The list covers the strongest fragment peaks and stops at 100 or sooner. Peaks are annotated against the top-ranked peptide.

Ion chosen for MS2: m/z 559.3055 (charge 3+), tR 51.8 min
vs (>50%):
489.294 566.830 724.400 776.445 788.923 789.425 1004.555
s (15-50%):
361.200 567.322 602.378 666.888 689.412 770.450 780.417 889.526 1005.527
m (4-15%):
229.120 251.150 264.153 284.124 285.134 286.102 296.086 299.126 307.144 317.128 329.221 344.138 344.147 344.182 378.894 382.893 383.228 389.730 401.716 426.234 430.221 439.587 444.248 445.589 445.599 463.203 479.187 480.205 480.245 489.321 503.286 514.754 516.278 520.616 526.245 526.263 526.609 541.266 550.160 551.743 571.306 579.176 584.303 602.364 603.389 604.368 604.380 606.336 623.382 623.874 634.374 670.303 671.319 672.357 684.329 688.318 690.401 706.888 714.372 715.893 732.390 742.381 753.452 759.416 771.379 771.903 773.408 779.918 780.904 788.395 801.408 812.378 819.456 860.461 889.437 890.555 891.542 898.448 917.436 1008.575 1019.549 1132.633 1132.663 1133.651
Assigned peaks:
ion	m/z
b2	229.120
int SLK	329.221
b3	344.147
y2	361.200
int DSLK	444.248
y3	489.294
y9^2+	566.830
y4	602.378
y11^2+	666.888
b6	672.357
y5	689.412
y12-NH3^2+	715.893
y12^2+	724.400
y6-NH3	759.416
y6	776.445
y13-H2O^2+	779.918
y13-NH3^2+	780.417
y13^2+	788.923
y13^2+ iso1	789.425
y7	889.526
y8	1004.555
Plausible peptides: {"VEDSLKDLSSIKWR": "65%", "VEDSIKDLSSIKWR": "35%"}
Measured neutral mass: 1674.895 Da

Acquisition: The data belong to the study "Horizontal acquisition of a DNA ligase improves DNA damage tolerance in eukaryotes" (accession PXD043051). Sample organism: Adineta vaga. Recorded for this sample: material: whole animal soluble protein extract. Enzyme used for proteolysis: trypsin. Mass spectrometer used: timsTOF Pro.